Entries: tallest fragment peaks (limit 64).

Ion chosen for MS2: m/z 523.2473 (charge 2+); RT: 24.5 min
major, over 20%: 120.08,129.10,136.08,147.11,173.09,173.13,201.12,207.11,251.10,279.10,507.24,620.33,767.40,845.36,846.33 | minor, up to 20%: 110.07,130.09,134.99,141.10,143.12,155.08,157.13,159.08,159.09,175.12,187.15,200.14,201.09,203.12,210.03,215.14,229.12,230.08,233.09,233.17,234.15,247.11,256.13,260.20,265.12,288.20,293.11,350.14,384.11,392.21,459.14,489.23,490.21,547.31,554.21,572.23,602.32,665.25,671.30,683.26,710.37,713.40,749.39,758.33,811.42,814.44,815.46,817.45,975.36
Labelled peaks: 147.11 y1+; 234.15 y2+; 392.21 y4+; 507.24 y5+; 620.33 y6+; 767.40 y7+; 279.10 b2+; 129.10 y1-H2O+; 130.09 y1-NH3+; 489.23 y5-H2O+; 490.21 y5-NH3+; 602.32 y6-H2O+; 749.39 y7-H2O+; 251.10 a2+; 120.08 imm. F; 136.08 imm. Y
ID: DYFLN[+0.9840]GTSK (prob. 99%)
Theoretical neutral mass: 1044.4764 Da
Matched intensity: 42%
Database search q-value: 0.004
Order not fixed by the main ion series: D1-Y2, G6-T7

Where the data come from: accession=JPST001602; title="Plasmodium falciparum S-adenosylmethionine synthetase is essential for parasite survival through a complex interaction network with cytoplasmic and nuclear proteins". Digest: trypsin. The technique used to fragment the peptides was HCD.